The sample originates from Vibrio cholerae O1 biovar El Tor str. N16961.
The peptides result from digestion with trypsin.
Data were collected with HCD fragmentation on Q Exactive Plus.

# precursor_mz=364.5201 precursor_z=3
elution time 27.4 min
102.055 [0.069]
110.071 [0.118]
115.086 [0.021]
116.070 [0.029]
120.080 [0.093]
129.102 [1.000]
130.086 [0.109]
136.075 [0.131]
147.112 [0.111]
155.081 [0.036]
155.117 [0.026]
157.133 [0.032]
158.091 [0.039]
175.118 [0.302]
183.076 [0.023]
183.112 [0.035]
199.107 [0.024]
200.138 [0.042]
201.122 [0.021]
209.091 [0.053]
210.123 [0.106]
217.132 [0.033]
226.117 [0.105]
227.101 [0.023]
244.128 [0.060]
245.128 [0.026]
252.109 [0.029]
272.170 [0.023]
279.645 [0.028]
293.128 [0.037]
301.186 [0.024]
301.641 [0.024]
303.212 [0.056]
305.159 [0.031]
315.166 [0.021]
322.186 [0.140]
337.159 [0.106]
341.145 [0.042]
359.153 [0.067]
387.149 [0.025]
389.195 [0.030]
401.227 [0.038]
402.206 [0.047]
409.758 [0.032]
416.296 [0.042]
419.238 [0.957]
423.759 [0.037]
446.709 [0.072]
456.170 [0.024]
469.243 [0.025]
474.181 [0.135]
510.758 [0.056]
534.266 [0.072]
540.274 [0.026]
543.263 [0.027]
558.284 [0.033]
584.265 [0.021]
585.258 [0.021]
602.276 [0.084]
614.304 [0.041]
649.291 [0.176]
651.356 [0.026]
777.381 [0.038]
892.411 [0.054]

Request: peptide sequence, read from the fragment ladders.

From precursor m/z 364.5201 and charge 3+, the neutral mass comes to 1090.538 Da.

Starting from water plus a proton (19.018), the y series reads from the C-terminus:
y1 175.118: +156.100 = R
y2 322.186: +147.068 = F
y3 419.238: +97.052 = P
y4 534.266: +115.028 = D
y5 649.291: +115.025 = D
y6 777.381: +128.090 = K
y7 892.411: +115.030 = D
From the last y ion to the intact peptide (MH+): 199.13 = a mass that would fit A + K

For the b series, read from the N-terminus and start from a proton (1.007):
b2 200.138: +199.131 = a mass that would fit A + K
b3 315.166: +115.028 = D
b5 558.284: +243.118 = a mass that would fit D + K, or G + W, or R + S

These steps get as far as <gap 199.131>DKDDPFR, leaving the gaps open.

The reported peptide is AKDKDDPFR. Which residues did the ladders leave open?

199.131 Da is AK, whose residues add up to 199.132.
Whole peptide: calculated 1090.541 Da, measured 1090.538.

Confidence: secure, 99%
Explained peaks: y3 419.238, y1 175.118, y5 649.291, y2 322.186, DKDD internal 474.181, y3++ 210.123, b6++ 337.159, imm F 120.080, y7++ 446.709, y4 534.266, DKD internal 359.153, KD internal 244.128, y8++ 510.758, y7 892.411, b2 200.138, y1-NH3 158.091, y6 777.381, y3-H2O 401.227, b2-NH3 183.112, b5 558.284, PF-CO internal 217.132, y2-NH3 305.159, y6++ 389.195, b5++ 279.645, b5-H2O 540.274, PF internal 245.128, b3 315.166